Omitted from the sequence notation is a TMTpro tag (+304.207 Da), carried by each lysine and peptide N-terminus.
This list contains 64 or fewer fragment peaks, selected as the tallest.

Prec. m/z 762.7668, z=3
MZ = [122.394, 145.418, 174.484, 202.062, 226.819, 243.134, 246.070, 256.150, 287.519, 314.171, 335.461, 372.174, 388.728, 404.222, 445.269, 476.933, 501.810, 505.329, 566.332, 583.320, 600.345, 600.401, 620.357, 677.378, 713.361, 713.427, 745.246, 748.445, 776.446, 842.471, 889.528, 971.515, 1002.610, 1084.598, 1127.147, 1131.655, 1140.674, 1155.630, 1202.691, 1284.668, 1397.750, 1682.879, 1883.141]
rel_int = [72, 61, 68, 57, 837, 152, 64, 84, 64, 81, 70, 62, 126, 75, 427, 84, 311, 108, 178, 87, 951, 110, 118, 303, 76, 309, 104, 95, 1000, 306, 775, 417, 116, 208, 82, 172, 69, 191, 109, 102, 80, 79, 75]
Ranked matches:
1) TVN[Deamidated]GVILEALEEIPVAGTR, probability 0.99
Formula: C95[13C]7H173N23[15N]2O33; Mass error: -0.8 ppm; Matched intensity: 65%; Bonds covered: 13 of 18
Fragment assignments: internal-LE 243.134, internal-LEA 314.171, internal-LEE 372.174, y4 404.222, b2 505.329, y6-NH3 583.320, y6 600.345, b3 620.357, b4 677.378, y7 713.427, a5 748.445, b5 776.446, y8 842.471, b6 889.528, y9 971.515, b7 1002.610, y10 1084.598, b8 1131.655, y11 1155.630, b9 1202.691, y12 1284.668, y13 1397.750

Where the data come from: Digestion enzyme: trypsin. What were the spectra measured on? Orbitrap Fusion Lumos.